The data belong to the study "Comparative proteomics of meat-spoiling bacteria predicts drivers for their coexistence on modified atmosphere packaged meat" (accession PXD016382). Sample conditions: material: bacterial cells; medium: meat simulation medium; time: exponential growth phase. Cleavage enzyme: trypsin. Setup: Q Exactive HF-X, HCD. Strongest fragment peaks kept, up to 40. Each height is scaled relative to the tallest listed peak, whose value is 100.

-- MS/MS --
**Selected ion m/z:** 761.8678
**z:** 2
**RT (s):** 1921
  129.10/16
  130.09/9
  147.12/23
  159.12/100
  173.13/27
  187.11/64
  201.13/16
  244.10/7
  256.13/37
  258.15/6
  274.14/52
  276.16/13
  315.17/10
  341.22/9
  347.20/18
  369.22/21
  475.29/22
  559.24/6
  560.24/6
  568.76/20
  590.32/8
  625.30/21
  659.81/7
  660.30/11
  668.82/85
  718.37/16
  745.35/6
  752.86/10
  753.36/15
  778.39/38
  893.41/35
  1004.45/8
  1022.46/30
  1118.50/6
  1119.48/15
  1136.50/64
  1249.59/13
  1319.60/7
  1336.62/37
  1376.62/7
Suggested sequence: SVSLNEDGMDKAEK
Match confidence: 0.99
Formula: C61H103N17O26S
Monoisotopic mass: 1521.6981 Da
Precursor error: +15.1 ppm
Intensity explained: 97%
Protein: Protein translocase subunit SecA (secA, A0A2X0R1Y7)
Protein positions: 257-270
Species: Brochothrix thermosphacta
Identified fragments: y1-H2O = 129.10 | y1-NH3 = 130.09 | y1 = 147.12 | a2 = 159.12 | internal SL-CO = 173.13 | b2 = 187.11 | internal SL = 201.13 | internal NE = 244.10 | b3-H2O = 256.13 | y2-H2O = 258.15 | b3 = 274.14 | y2 = 276.16 | internal SLN = 315.17 | y3 = 347.20 | b4-H2O = 369.22 | y4 = 475.29 | y10-NH3^2 = 560.24 | y10^2 = 568.76 | y5 = 590.32 | y11^2 = 625.30 | y12-H2O^2 = 659.81 | y12-NH3^2 = 660.30 | y12^2 = 668.82 | b7 = 745.35 | prec-H2O^2 = 752.86 | prec-NH3^2 = 753.36 | y7 = 778.39 | y8 = 893.41 | y9-H2O = 1004.45 | y9 = 1022.46 | y10-H2O = 1118.50 | y10-NH3 = 1119.48 | y10 = 1136.50 | y11 = 1249.59 | y12-NH3 = 1319.60 | y12 = 1336.62 | b13 = 1376.62